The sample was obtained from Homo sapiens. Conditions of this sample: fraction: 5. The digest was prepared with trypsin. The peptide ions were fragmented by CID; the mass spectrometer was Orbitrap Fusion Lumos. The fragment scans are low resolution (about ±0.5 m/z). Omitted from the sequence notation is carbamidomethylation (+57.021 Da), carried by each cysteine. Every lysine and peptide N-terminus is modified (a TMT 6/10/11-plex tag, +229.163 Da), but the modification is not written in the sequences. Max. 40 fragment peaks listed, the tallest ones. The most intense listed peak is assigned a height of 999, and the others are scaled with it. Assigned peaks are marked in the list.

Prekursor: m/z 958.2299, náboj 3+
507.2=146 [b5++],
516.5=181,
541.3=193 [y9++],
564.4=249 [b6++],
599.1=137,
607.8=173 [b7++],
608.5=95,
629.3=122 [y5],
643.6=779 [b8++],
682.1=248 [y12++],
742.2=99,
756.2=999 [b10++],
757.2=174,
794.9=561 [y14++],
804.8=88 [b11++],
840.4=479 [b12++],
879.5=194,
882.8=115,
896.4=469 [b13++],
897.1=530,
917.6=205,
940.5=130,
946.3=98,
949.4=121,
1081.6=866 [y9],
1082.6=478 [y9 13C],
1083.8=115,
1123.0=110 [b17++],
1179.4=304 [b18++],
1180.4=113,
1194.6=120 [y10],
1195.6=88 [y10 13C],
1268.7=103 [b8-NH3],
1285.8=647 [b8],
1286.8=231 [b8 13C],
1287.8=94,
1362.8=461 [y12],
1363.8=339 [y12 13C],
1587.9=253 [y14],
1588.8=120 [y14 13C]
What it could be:
* KALLQDSAPQPALPQVQIPFPR (prob. 0.99)
Chemical formula: C127[13C]8H220N32[15N]2O34 | Theoretical neutral mass: 2871.6740 Da | Mass error: -2.1 ppm | Explained intensity: 78% | Bond coverage: 10 of 21